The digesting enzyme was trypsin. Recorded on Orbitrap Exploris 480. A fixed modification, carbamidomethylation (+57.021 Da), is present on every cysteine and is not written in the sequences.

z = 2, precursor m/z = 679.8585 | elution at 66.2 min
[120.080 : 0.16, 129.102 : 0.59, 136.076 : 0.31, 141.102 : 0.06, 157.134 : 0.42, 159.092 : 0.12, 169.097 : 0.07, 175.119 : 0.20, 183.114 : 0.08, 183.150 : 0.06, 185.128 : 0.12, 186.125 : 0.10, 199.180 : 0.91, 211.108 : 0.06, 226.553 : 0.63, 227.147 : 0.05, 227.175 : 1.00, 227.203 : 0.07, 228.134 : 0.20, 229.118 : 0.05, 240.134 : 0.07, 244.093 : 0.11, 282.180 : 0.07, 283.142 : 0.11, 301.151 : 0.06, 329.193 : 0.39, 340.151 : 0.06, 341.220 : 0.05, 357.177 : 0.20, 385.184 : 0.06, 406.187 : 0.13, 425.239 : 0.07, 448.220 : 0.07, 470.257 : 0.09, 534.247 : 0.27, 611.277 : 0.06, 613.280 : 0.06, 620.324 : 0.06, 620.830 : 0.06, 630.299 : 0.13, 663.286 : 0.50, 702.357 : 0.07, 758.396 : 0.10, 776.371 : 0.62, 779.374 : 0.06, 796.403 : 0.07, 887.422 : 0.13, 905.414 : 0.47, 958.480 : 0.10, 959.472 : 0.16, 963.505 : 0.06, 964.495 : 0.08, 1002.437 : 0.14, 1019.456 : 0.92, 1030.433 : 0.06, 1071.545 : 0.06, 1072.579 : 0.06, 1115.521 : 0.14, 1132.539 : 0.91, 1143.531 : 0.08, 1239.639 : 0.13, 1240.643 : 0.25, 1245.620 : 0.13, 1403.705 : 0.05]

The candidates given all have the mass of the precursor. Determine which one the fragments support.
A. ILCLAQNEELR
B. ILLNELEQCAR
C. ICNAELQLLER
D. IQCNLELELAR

Final answer: B, ILLNELEQCAR.

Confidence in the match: confident
Matched peaks:
  175.119 y1
  199.180 a2
  227.175 b2
  228.134 int. LN
  244.093 int. NE
  341.220 int. LLN
  357.177 int. LNE
  406.187 y3
  470.257 int. LLNE
  534.247 y4
  663.286 y5
  776.371 y6
  905.414 y7
  1002.437 y8-NH3
  1019.456 y8
  1115.521 y9-NH3
  1132.539 y9
  1245.620 y10